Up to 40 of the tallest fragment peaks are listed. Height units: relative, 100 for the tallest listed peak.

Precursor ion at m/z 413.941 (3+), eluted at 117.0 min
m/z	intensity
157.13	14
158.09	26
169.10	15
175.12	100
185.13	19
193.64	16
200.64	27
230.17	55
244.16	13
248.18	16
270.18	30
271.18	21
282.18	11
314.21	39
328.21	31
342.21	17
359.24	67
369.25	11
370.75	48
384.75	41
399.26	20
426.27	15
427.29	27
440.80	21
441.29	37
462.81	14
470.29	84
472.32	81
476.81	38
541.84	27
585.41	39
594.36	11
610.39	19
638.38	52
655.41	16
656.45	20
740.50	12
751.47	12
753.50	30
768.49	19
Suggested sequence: (tmt)-RTPALIALR
P(correct): 99%
Mods: a TMT 6/10/11-plex tag on the N-terminus
Chemical formula: C53[13C]4H103N16[15N]O13
Monoisotopic mass: 1238.8026 Da
Share of listed intensity explained: 69%
Precursor neutral mass: 1238.801 Da
Explained peaks: 157.13 (int. AL-CO); 158.09 (y1-NH3); 169.10 (int. PA); 175.12 (y1); 185.13 (int. AL); 193.64 (b1²⁺); 244.16 (b2²⁺); 271.18 (y2-NH3); 282.18 (int. PAL); 328.21 (b4²⁺); 342.21 (y3-NH3); 359.24 (y3); 384.75 (b5²⁺); 441.29 (b6²⁺); 470.29 (b2-NH3); 472.32 (y4); 476.81 (b7²⁺); 585.41 (y5); 638.38 (b4-NH3); 655.41 (b4); 656.45 (y6); 740.50 (a5); 751.47 (b5-NH3); 753.50 (y7); 768.49 (b5)

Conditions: This one is from Homo sapiens. Proteins were subjected to digestion with trypsin. Tandem mass spectra were obtained on Q Exactive by means of HCD fragmentation.